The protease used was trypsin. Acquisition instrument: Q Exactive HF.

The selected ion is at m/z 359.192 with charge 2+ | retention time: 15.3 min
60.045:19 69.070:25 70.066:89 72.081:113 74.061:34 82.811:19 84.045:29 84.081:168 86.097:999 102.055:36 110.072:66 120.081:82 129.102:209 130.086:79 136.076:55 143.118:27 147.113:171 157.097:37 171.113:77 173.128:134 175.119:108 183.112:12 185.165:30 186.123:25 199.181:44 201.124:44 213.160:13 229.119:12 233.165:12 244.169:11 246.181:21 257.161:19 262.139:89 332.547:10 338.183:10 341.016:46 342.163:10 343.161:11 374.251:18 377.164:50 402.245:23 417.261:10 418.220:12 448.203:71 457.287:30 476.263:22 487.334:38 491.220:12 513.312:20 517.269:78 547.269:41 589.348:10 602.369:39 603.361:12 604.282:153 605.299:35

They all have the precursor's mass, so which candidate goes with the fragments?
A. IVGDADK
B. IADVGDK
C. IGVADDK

Choice C (IGVADDK). Matched b and y fragment ions: 4 for A, 2 for B and 6 for C.

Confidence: near certain, 99%
Marked peaks:
- immonium V, 72.081
- immonium K-NH3, 84.081
- immonium L/I, 86.097
- y1-H2O, 129.102
- y1-NH3, 130.086
- a2, 143.118
- y1, 147.113
- internal GV, 157.097
- b2, 171.113
- y2, 262.139
- internal GVAD, 343.161
- y3, 377.164
- y4, 448.203
- y5, 547.269